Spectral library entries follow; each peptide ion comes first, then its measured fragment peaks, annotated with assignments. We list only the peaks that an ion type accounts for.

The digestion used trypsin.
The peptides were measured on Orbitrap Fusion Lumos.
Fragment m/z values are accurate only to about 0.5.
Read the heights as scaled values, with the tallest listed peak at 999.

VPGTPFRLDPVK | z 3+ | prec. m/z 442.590
197.32 = 75 b2
246.33 = 33 y2
343.38 = 511 y3
409.92 = 999 y11+++
437.70 = 77 y7++
458.44 = 31 y4
486.53 = 254 y8++
537.12 = 112 y9++
541.09 = 65 b10++
556.59 = 88 y10-H2O++
565.56 = 531 y10++
605.11 = 86 y11-H2O++
614.13 = 617 y11++
971.62 = 188 y8
983.57 = 128 b9
1080.62 = 154 b10
1129.70 = 59 y10
ID confidence: 99%

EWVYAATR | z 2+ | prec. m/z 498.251
157.13 = 97 y1-H2O
175.16 = 77 y1
288.25 = 140 a2
298.21 = 172 b2-H2O
316.24 = 101 b2
347.33 = 145 y3
397.31 = 164 b3-H2O
401.27 = 37 y4-NH3
418.33 = 382 y4
563.37 = 47 y5-H2O
581.37 = 999 y5
582.29 = 119 y5 iso1
631.37 = 39 b5-H2O
662.41 = 53 y6-H2O
680.45 = 955 y6
681.35 = 128 y6 iso1
793.50 = 172 a7
866.50 = 36 y7
ID confidence: 99%

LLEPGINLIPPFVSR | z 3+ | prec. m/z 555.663
199.25 = 28 a2
227.27 = 28 b2
351.92 = 309 y6++
508.38 = 24 y4
510.35 = 36 b5
511.33 = 13 b5 iso1
605.41 = 157 y5
606.35 = 33 y5 iso1
623.44 = 50 b6
684.44 = 21 y6-H2O
685.40 = 45 y6-NH3
702.43 = 999 y6
737.45 = 234 b7
815.46 = 42 y7
833.51 = 41 b8-NH3
850.52 = 245 b8
963.58 = 29 b9
ID confidence: 99%

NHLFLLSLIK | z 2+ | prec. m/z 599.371
365.54 = 98 b3
373.64 = 25 y3
443.51 = 49 y4-NH3
460.67 = 109 y4
495.46 = 33 b4-NH3
542.54 = 118 y9++
573.81 = 321 y5
608.39 = 57 b5-NH3
625.53 = 135 b5
669.59 = 63 y6-NH3
686.67 = 194 y6
687.58 = 52 y6 iso1
710.61 = 27 a6
721.55 = 52 b6-NH3
738.61 = 163 b6
807.61 = 258 b7-H2O
815.66 = 27 y7-H2O
825.60 = 188 b7
833.71 = 831 y7
920.64 = 246 b8-H2O
938.61 = 117 b8
946.72 = 999 y8
1051.66 = 69 b9
ID confidence: 99%

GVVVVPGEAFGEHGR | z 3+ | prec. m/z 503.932
256.18 = 91 b3
327.27 = 25 a4
355.28 = 101 b4
451.78 = 22 y8++
454.37 = 22 b5
480.44 = 65 y9++
528.97 = 999 y10++
555.28 = 105 y5
578.53 = 202 y11++
702.37 = 121 y6
703.25 = 23 y6 iso1
773.37 = 111 y7
902.43 = 56 y8
959.45 = 170 y9
1056.52 = 275 y10
1155.61 = 15 y11
ID confidence: 99%